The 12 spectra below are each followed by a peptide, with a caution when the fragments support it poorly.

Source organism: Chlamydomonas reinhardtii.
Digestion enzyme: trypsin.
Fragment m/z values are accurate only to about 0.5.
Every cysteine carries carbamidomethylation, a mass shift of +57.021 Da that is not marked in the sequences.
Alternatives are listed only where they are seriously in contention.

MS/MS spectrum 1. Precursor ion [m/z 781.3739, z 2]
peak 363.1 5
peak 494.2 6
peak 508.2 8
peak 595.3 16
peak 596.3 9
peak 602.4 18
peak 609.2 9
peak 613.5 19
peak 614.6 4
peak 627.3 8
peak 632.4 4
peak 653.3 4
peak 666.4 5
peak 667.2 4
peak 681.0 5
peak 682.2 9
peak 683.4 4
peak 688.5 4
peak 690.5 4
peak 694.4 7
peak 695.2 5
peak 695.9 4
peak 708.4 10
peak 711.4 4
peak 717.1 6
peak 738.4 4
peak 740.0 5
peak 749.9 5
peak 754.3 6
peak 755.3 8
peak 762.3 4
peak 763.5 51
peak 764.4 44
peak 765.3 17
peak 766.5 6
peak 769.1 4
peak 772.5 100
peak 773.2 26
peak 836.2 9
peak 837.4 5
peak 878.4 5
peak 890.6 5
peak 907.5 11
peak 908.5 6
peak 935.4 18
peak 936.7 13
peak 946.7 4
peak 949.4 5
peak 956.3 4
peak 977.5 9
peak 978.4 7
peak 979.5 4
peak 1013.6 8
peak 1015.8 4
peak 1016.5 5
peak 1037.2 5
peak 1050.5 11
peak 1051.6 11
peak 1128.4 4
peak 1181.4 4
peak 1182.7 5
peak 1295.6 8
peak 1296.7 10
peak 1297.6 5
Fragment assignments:
772.5  precursor-H2O++
935.4  y9
595.3  y5
1050.5  y10
708.4  y6
609.2  b5-H2O
836.2  b8-H2O
755.3  a7
508.2  y4
1295.6  y12
627.3  b5
494.2  b4-H2O
363.1  b3-H2O
878.4  y8
949.4  b9-H2O
Proposed peptide: EHNMDGVALSGLYR
ID confidence: 0.99
Other contenders: n/a
Modified residues: none
Protein: ADP-ribosyl cyclase/cyclic ADP-ribose hydrolase (CHLRE_01g049132v5, A0A2K3E7X5)

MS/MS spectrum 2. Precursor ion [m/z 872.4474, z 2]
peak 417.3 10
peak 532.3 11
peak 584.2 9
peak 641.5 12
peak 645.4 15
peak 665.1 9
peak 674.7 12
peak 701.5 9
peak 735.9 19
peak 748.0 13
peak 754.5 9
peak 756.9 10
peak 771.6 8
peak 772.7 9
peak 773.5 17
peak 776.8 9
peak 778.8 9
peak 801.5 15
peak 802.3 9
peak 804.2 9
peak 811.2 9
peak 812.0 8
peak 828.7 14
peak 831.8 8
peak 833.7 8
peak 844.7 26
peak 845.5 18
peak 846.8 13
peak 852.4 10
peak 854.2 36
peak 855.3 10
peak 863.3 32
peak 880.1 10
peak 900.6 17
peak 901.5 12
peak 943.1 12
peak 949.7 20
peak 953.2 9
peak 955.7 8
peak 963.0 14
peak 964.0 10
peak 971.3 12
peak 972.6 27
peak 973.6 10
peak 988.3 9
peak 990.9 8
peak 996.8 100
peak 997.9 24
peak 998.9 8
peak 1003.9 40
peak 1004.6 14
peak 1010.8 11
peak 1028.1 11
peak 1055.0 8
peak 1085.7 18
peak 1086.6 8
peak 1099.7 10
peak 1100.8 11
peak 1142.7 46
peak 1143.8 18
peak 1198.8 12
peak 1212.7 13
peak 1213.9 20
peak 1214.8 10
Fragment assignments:
1142.7  y10
863.3  precursor-H2O++
972.6  y8
844.7  y7
1213.9  y11
1143.8  y10 iso1
845.5  y7 iso1
1085.7  y9
773.5  y6
900.6  b10
801.5  y15++
645.4  y5
1212.7  b13
901.5  b10 iso1
532.3  y4
1214.8  y11 iso1
417.3  y3
1099.7  b12
973.6  y8 iso1
754.5  b9-H2O
1086.6  y9 iso1
Proposed peptide: AATESAAGLQAQLDELR
ID confidence: 0.99
Other contenders: n/a
Modified residues: none
Protein: NUA/TPR/MLP1-2-like domain-containing protein (CHLRE_11g468356v5, A0A2K3D847)

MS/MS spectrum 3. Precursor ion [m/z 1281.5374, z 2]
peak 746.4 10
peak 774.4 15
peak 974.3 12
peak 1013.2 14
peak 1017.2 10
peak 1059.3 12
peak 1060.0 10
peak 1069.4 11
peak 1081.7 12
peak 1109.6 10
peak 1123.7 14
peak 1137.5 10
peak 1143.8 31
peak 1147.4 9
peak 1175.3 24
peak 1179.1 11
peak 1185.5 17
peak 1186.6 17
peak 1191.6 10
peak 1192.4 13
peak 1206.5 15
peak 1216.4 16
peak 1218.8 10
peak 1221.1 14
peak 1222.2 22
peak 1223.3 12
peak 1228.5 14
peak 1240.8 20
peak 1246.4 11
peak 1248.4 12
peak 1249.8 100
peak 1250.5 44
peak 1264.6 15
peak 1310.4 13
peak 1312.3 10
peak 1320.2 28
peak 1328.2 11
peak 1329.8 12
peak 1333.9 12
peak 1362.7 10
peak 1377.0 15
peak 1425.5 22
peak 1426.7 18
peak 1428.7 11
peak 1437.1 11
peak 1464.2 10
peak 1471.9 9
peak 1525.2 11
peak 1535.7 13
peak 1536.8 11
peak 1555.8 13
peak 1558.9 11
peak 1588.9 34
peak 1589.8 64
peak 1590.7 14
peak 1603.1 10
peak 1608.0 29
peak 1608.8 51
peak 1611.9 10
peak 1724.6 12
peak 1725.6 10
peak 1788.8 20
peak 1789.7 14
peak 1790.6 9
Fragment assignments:
1250.5  b11-H2O
1588.9  y12
1143.8  y19++
1425.5  y11
1788.8  y14
1426.7  y11 iso1
774.4  b7
1789.7  y14 iso1
1013.2  y16++
1137.5  b10
746.4  a7
Proposed peptide: YIFGGHVAEYMEEM[+15.9949]EEEEPEK
ID confidence: 0.80
Other contenders: YIFGGHVAEYM[+15.9949]EEMEEEEPEK (0.10)
Same sequence; the site is what is uncertain.
Protein: Large ribosomal subunit protein uL18 C-terminal eukaryotes domain-containing protein (CHLRE_14g621450v5, A8HP55)

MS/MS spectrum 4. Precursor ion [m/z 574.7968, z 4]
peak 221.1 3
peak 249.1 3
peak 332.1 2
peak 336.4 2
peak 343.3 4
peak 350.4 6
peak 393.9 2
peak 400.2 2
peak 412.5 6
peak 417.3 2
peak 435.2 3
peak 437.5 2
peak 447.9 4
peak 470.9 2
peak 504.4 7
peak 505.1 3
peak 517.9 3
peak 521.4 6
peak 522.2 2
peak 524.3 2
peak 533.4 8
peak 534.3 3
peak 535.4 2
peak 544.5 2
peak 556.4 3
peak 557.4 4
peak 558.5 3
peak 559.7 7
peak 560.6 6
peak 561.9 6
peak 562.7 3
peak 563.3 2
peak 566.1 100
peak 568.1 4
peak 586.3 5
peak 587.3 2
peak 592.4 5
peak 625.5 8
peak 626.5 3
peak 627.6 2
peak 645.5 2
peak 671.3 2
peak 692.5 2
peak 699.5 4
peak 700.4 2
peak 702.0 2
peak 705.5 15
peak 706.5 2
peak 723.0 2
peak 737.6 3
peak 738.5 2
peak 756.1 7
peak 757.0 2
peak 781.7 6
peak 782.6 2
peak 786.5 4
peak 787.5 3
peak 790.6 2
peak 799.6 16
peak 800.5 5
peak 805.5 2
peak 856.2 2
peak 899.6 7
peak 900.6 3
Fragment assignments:
799.6  y14++
705.5  y12++
533.4  y14+++
625.5  y11++
756.1  y13++
586.3  b5
699.5  b6
786.5  b7
737.6  b13++
587.3  b5 iso1
805.5  y7-H2O
700.4  b6 iso1
Proposed peptide: RTAAWLSTCLELAAQHSQPR
ID confidence: 0.90
Other contenders: n/a
Modified residues: only the fixed ones
Protein: Queuine tRNA-ribosyltransferase accessory subunit 2 (CHLRE_10g451000v5, A0A2K3DB64)

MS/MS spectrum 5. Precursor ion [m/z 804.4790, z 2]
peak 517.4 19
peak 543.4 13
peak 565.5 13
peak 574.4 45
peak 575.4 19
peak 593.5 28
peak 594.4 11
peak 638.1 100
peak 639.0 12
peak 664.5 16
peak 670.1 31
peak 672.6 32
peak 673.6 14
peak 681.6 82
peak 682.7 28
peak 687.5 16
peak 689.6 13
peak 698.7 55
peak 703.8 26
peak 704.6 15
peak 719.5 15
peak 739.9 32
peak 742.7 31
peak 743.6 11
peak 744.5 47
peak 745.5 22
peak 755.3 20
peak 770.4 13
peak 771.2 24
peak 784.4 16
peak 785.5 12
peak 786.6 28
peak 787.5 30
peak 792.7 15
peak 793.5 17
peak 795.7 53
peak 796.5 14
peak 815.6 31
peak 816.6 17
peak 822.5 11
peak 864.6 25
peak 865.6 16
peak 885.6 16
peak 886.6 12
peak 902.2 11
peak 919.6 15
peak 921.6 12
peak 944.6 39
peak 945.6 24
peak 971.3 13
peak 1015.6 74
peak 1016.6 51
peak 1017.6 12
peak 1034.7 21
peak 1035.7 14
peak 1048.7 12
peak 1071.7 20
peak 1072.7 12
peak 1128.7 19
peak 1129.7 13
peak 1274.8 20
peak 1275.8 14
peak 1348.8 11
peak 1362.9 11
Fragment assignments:
1015.6  y11
698.7  y15++
795.7  precursor-H2O++
1016.6  y11 iso1
744.5  y8
574.4  y6
944.6  y10
815.6  y9
670.1  y14++
593.5  b6
864.6  b9
945.6  y10 iso1
745.5  y8 iso1
1034.7  b11
1128.7  y12
517.4  y5
793.5  b8
816.6  y9 iso1
664.5  b7
687.5  y7
865.6  b9 iso1
1035.7  b11 iso1
1129.7  y12 iso1
565.5  a6
921.6  b10
594.4  b6 iso1
Proposed peptide: VLGPLLAEAGIGSAALR
ID confidence: 0.99
Other contenders: n/a
Modified residues: none
Protein: Methyltransferase domain-containing protein (CHLRE_02g102100v5, A0A2K3E2E6)

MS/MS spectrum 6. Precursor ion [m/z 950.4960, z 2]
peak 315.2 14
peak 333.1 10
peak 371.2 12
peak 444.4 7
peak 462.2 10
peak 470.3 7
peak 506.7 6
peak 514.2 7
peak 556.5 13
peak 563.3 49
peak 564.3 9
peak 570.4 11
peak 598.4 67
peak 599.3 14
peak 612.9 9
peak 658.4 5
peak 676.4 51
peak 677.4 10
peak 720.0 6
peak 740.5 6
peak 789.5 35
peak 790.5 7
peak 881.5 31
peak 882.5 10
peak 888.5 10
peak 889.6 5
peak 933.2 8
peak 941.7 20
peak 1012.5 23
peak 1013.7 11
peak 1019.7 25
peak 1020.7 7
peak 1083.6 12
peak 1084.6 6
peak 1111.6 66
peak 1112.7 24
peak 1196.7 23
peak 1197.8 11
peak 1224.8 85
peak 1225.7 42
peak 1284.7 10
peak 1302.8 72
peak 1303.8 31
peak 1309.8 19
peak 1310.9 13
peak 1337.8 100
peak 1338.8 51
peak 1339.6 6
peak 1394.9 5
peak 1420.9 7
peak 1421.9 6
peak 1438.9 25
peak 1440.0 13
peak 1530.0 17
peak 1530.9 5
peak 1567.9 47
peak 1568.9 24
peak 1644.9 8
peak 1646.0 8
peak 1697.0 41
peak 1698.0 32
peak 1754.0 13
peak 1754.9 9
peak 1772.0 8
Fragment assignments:
1337.8  b12
1224.8  b11
1302.8  y12
598.4  b5
1111.6  b10
1338.8  b12 iso1
676.4  y6
563.3  y5
1567.9  b14
1225.7  b11 iso1
1697.0  b15
789.5  y7
1698.0  b15 iso1
1303.8  y12 iso1
881.5  b8
1438.9  b13
1019.7  y9
1112.7  b10 iso1
1568.9  b14 iso1
1012.5  b9
1196.7  a11
941.7  precursor-H2O++
1309.8  a12
1530.0  y14
315.2  y3-H2O
599.3  b5 iso1
1440.0  b13 iso1
556.5  b10++
1754.0  b16
371.2  b3
1083.6  a10
570.4  a5
1013.7  b9 iso1
882.5  b8 iso1
462.2  y4
333.1  y3
1284.7  y12-H2O
888.5  y8
564.3  y5 iso1
1754.9  b16 iso1
612.9  b11++
1644.9  y15
1646.0  y15 iso1
1020.7  y9 iso1
444.4  y4-H2O
790.5  y7 iso1
1420.9  b13-H2O
470.3  b4
720.0  b13++
1530.9  y14 iso1
889.6  y8 iso1
658.4  y6-H2O
Proposed peptide: VRDVQPGEMVIITEEGK
ID confidence: 0.99
Other contenders: n/a
Modified residues: none
Protein: amidophosphoribosyltransferase (CHLRE_05g234638v5, A0A2K3DSL4)

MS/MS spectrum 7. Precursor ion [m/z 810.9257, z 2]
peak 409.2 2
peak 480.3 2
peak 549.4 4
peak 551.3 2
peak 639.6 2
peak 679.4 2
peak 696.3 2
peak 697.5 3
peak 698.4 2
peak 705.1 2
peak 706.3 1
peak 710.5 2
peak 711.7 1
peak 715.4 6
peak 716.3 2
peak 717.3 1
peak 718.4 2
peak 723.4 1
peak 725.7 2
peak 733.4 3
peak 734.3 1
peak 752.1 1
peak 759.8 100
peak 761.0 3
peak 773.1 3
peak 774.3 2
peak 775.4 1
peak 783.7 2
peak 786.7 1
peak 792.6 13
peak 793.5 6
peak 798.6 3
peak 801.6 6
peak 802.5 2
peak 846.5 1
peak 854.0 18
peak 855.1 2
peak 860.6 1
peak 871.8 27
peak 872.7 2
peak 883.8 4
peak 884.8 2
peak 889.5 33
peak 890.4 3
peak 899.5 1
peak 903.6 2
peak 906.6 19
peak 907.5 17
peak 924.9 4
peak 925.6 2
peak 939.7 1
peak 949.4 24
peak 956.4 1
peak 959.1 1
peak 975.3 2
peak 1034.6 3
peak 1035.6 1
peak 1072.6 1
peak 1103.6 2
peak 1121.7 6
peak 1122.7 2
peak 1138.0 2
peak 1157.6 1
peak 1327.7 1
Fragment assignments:
889.5  y7-NH3
906.6  y7
1121.7  y9
715.4  b7
549.4  y4
1034.6  y8
697.5  b7-H2O
890.4  y7-NH3 iso1
716.3  b7 iso1
696.3  y5
1122.7  y9 iso1
1103.6  y9-H2O
1035.6  y8 iso1
Proposed peptide: VLDTASQPLFCTLR
ID confidence: 0.99
Other contenders: n/a
Modified residues: only the fixed ones
Protein: NAD(+) kinase (CHLRE_10g431650v5, A0A2K3D9W9)

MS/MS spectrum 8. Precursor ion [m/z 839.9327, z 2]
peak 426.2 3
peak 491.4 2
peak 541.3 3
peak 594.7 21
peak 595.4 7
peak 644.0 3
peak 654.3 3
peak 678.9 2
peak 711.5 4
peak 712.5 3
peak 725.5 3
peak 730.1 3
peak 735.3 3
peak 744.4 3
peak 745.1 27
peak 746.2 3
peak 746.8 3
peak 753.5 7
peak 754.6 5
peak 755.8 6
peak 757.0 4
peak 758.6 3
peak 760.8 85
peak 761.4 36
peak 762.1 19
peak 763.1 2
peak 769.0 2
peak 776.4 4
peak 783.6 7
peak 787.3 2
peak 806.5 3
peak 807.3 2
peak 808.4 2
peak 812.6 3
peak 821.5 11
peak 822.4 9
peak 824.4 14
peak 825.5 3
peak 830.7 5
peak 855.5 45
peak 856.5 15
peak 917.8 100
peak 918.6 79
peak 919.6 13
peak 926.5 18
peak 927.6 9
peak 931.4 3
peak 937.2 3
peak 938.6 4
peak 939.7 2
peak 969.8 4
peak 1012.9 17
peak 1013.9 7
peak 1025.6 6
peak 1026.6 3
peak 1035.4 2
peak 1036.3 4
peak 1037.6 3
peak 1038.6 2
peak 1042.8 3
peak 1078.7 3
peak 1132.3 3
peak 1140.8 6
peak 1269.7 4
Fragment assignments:
855.5  y8
926.5  y9
856.5  y8 iso1
824.4  b9
927.6  y9 iso1
753.5  b8
1025.6  y10
1140.8  y11
1269.7  y12
654.3  b7
825.5  b9 iso1
758.6  y7
1026.6  y10 iso1
806.5  b9-H2O
491.4  y4
Proposed peptide: LPAGAEDVAPGPLGCVR
ID confidence: 0.90
Other contenders: n/a
Modified residues: only the fixed ones
Protein: AMP-dependent synthetase/ligase domain-containing protein (CHLRE_01g030900v5, A0A2K3E6U7)

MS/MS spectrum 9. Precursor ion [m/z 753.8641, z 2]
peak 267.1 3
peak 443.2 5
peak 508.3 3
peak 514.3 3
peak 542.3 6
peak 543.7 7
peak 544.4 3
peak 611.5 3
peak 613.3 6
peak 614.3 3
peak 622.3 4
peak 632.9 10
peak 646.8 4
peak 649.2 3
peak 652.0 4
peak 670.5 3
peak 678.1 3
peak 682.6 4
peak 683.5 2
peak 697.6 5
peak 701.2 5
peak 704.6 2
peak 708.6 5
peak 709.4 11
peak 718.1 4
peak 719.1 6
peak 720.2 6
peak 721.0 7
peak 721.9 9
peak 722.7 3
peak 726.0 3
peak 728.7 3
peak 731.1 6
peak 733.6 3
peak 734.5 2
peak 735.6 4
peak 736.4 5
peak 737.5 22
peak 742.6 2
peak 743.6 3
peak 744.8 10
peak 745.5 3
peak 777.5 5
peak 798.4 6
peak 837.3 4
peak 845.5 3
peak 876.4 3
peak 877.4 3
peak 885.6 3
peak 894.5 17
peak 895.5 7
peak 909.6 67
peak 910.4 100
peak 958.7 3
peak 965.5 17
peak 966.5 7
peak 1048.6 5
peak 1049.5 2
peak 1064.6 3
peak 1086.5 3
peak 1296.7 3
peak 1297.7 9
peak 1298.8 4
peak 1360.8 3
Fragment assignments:
894.5  y8
965.5  y9
709.4  y6
744.8  precursor-H2O++
966.5  y9 iso1
895.5  y8 iso1
542.3  b5
613.3  b6
798.4  b8
443.2  b4
622.3  y5
837.3  y7
508.3  y4
885.6  b9
514.3  a5
876.4  y8-H2O
614.3  b6 iso1
1064.6  y10
1086.5  b11
670.5  b7
Proposed peptide: VDLDVAGQSNSVM[+15.9949]R
ID confidence: 0.99
Other contenders: n/a
Modified residues: oxidation on M13
Protein: Amine oxidase (CHLRE_13g572750v5, A0A2K3CZT6)

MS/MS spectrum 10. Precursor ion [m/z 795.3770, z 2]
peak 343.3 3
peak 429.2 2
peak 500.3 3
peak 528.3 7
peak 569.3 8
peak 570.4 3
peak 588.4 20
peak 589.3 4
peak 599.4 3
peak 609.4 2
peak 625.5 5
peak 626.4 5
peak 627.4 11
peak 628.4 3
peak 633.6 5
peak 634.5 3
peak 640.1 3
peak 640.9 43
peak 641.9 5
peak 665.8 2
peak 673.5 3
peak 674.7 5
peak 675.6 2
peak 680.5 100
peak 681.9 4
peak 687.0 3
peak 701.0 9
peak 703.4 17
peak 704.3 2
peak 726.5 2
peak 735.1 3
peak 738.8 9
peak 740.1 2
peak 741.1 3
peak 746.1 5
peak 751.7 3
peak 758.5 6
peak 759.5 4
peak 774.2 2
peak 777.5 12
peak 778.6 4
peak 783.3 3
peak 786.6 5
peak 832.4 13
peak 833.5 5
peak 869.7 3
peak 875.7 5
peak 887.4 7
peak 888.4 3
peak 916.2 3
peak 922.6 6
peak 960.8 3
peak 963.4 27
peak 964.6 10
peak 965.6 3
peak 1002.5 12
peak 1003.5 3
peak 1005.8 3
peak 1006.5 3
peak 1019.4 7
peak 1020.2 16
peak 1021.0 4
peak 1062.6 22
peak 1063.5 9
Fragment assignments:
963.4  y9
1062.6  y10
588.4  y6
703.4  y7
832.4  y8
1002.5  b9
627.4  b6
964.6  y9 iso1
738.8  y14++
1063.5  y10 iso1
528.3  b5
887.4  b8
758.5  b7
833.5  y8 iso1
589.3  y6 iso1
888.4  b8 iso1
1003.5  b9 iso1
599.4  a6
500.3  a5
628.4  b6 iso1
609.4  b6-H2O
704.3  y7 iso1
429.2  b4
Proposed peptide: LAEDVVMEDPGSTAR
ID confidence: 0.99
Other contenders: n/a
Modified residues: none
Protein: RRM Nup35-type domain-containing protein (CHLRE_12g553050v5, A0A2K3D606)

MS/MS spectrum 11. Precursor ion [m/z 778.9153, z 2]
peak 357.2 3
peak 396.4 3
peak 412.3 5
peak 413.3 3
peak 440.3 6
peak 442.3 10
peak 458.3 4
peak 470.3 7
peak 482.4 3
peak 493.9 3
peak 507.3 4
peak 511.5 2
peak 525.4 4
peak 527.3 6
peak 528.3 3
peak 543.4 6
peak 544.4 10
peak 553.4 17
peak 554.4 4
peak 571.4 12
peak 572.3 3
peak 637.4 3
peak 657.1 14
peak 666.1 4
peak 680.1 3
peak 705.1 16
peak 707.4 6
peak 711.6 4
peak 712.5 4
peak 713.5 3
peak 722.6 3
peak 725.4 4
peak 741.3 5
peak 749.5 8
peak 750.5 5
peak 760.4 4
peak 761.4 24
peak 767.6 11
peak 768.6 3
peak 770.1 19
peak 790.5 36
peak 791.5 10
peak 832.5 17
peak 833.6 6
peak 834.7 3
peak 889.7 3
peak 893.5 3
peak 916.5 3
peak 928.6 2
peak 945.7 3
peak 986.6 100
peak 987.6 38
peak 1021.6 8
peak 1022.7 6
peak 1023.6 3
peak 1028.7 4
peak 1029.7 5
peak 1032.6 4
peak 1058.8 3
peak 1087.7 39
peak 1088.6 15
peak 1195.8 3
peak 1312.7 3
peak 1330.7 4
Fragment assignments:
986.6  y9
1087.7  y10
987.6  y9 iso1
790.5  y7
770.1  precursor-H2O++
553.4  b5-H2O
1088.6  y10 iso1
657.1  y12-H2O++
571.4  b5
767.6  b7
791.5  y7 iso1
544.4  y10++
442.3  a4
749.5  b7-H2O
470.3  b4
543.4  a5
750.5  b7-H2O iso1
1330.7  y12
1032.6  b10-H2O
507.3  y4
722.6  y13++
572.3  b5 iso1
493.9  y9++
768.6  b7 iso1
1312.7  y12-H2O
889.7  y8
637.4  y11++
Proposed peptide: ILGWTPVPADFNAR
ID confidence: 0.99
Other contenders: n/a
Modified residues: none
Protein: Pseudouridine synthase I TruA alpha/beta domain-containing protein (CHLRE_02g086050v5, A0A2K3E0W3)

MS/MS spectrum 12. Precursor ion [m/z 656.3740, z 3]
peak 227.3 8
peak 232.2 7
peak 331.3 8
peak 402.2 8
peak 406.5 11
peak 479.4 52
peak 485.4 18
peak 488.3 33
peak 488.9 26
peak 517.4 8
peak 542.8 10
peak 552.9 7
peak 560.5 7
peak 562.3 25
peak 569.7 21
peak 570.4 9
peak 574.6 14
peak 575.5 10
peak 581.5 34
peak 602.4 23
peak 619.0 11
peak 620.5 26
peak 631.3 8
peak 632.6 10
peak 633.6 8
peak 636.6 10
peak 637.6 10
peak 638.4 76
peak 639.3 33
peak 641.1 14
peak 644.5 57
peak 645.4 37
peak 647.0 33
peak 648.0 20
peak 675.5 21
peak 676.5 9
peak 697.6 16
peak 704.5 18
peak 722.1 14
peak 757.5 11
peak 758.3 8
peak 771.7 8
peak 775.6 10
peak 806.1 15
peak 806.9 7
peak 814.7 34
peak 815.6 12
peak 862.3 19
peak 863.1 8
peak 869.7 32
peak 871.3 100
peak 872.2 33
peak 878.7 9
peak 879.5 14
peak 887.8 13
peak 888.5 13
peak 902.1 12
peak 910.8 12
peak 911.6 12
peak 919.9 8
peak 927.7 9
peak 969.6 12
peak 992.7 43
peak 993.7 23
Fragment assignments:
871.3  y16++
992.7  b9
814.7  y15++
488.3  y9++
647.0  b11++
602.4  y11++
993.7  b9 iso1
675.5  y7
697.6  b12++
902.1  b17-H2O++
757.5  y14++
619.0  y17+++
775.6  b14++
676.5  y7 iso1
927.7  y17++
517.4  y5
227.3  b2
402.2  y11+++
Proposed peptide: LLINGRPIDYHTGVIASK
ID confidence: 0.99
Other contenders: n/a
Modified residues: none
Protein: Dihydrolipoyl dehydrogenase (CHLRE_01g016514v5, A0A2K3E5S1)